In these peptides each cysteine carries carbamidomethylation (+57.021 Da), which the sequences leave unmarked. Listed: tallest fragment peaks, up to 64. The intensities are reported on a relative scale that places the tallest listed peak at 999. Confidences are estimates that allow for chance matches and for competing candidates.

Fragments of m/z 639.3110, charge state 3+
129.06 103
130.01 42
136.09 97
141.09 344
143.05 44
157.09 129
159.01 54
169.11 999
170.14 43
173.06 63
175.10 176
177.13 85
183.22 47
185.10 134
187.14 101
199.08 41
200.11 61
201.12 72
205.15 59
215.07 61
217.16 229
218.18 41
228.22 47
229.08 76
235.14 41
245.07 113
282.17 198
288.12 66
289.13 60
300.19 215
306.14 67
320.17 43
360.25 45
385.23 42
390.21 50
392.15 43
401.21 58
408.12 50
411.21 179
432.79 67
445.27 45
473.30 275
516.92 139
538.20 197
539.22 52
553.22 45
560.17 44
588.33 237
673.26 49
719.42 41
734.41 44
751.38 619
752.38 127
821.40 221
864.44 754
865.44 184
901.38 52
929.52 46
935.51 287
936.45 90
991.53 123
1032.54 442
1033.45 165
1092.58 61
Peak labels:
y1	175.10
y4	538.20
y7	821.40
y7++	411.21
y9	991.53
b2	205.15
b3	306.14
y1-H2O	157.09
b2-H2O	187.14
b3-H2O	288.12
a2	177.13
immonium Y	136.09
y4 M+1	539.22
Peptide candidates: {"GFTLDEYVGLPADHPER": "high, 90%"}
Calculated monoisotopic mass: 1914.9112 Da | Precursor mass error: -0.0 ppm | Bonds covered: 6 of 16 | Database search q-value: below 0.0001 | From protein: Glucosamine-6-phosphate deaminase (nagB, A0QU88) | Taxon: Mycolicibacterium smegmatis | Observed mass: 1914.911 Da

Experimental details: organism=Mycolicibacterium smegmatis. Recorded for this sample: material: whole cells; medium: Middlebrook 7H9; time: mid-exponential phase (OD600 0.8); genotype: nagA deletion mutant. Cleaved with trypsin. Spectrometer: Orbitrap Fusion. Fragment masses are of low resolution, good to about 0.5 m/z.